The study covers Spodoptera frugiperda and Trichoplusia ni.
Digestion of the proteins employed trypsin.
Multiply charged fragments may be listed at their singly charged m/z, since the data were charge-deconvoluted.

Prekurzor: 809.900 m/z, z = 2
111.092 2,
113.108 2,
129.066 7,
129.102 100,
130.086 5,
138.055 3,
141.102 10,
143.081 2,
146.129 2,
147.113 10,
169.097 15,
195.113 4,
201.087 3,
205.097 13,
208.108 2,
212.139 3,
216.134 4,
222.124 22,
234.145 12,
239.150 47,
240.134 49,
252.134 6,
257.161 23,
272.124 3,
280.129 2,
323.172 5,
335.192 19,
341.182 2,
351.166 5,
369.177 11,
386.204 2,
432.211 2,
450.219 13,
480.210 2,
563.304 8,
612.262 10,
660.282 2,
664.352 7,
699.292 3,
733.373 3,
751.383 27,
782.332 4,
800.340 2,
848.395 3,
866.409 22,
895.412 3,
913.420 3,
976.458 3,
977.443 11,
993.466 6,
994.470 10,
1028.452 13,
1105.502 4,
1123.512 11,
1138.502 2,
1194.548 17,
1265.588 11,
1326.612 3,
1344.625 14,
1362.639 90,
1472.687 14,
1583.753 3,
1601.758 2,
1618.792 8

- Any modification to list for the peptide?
  No, none to report.

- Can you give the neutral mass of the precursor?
  (m/z − 1.00728) × 2 = 1617.785 Da.

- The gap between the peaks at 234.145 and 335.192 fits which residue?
  Gap 101.047: threonine (T), residue mass 101.048.

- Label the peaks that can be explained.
  129.102 -> y_1-H2O+; 1362.639 -> y_13+; 240.134 -> b_2-NH3+; 239.150 -> b_2-H2O+; 751.383 -> y_7+; 257.161 -> b_2+; 866.409 -> y_8+; 335.192 -> y_3+; 1194.548 -> y_11+; 169.097 -> internal PA; 1472.687 -> b_14+; 1344.625 -> y_13-H2O+; 450.219 -> y_4+; 234.145 -> y_2+; 1123.512 -> y_10+; 369.177 -> internal PAAE; 1265.588 -> y_12+; 977.443 -> y_9-NH3+; 141.102 -> internal PA-CO; 147.113 -> y_1+; 994.470 -> y_9+; 612.262 -> internal PAAEQD; 1618.792 -> precursor+; 563.304 -> y_5+; 664.352 -> y_6+; 130.086 -> y_1-NH3+; 1105.502 -> y_10-H2O+; 216.134 -> y_2-H2O+; 976.458 -> y_9-H2O+; 848.395 -> y_8-H2O+; 201.087 -> internal AE; 272.124 -> internal AAE; 733.373 -> y_7-H2O+; 143.081 -> internal AA; 432.211 -> y_4-H2O+

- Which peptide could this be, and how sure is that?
    KQPAAEQDSTLDTSK, confident

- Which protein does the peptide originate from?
  46 kDa FK506-binding nuclear protein (FKBP46, Q26486, Spodoptera frugiperda), residues 223 to 237 (other genes whose proteins hold it: 2).

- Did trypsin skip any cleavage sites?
  1, namely after K1.